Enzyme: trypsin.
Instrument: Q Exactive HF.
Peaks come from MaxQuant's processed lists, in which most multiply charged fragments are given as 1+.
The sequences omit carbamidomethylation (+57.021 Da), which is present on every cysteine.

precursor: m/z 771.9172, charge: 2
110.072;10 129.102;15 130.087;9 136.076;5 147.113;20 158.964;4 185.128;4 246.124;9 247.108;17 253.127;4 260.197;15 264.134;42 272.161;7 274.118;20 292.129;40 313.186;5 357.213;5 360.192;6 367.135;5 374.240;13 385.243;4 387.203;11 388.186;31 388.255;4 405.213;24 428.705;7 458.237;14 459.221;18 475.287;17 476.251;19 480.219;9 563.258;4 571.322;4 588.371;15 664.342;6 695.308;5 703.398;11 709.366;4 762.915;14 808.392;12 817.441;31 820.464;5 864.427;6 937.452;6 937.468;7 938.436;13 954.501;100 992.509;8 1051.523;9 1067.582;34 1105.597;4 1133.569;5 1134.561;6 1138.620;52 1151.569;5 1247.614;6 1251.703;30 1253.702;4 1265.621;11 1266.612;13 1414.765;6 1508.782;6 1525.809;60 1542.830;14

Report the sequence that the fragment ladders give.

For the precursor at m/z 771.9172 in charge state 2+, the neutral mass is 1541.820 Da.

y series read C-terminus first; origin at water plus a proton (19.018):
y1 147.113: +128.095 = K
y2 260.197: +113.084 = L/I
y3 374.240: +114.043 = N
y4 475.287: +101.047 = T
y5 588.371: +113.084 = L/I
y6 703.398: +115.027 = D
y7 817.441: +114.043 = N
y8 954.501: +137.060 = H
y9 1067.582: +113.081 = L/I
y10 1138.620: +71.038 = A
y11 1251.703: +113.083 = L/I
y12 1414.765: +163.062 = Y
Going from the last y ion to the whole peptide (MH+): 128.06 = Q

b-ion ladder, read starting at the N-terminus, from a single proton (1.007):
b2 292.129: +291.122 = maybe Q + Y; order not shown
b3 405.213: +113.084 = L/I
b4 476.251: +71.038 = A

Calculated mass 1541.820 Da; matched peptide QYIAIHNDITNLK. The mass differences alone cannot distinguish L from I.

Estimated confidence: 99%
Fragment matches: y8+ = 954.501 | y10+ = 1138.620 | a2+ = 264.134 | b2+ = 292.129 | y9+ = 1067.582 | y7+ = 817.441 | b3-NH3+ = 388.186 | y11+ = 1251.703 | b3+ = 405.213 | b2-H2O+ = 274.118 | y1+ = 147.113 | b4+ = 476.251 | b4-NH3+ = 459.221 | y4+ = 475.287 | y5+ = 588.371 | y2+ = 260.197 | y1-H2O+ = 129.102 | precursor+ = 1542.830 | b4-H2O+ = 458.237 | precursor-H2O++ = 762.915 | b8-NH3+ = 938.436 | b11-NH3+ = 1266.612 | y3+ = 374.240 | b11-H2O+ = 1265.621 | b3-H2O+ = 387.203 | y6+ = 703.398 | Imm-H = 110.072 | b9-NH3+ = 1051.523 | y1-NH3+ = 130.087 | int IHND = 480.219 | y8-NH3+ = 937.468 | b8-H2O+ = 937.452 | y12+ = 1414.765 | Imm-Y = 136.076 | y3-NH3+ = 357.213 | int HND = 367.135 | b5-H2O+ = 571.322 | int IA = 185.128 | b6-NH3+ = 709.366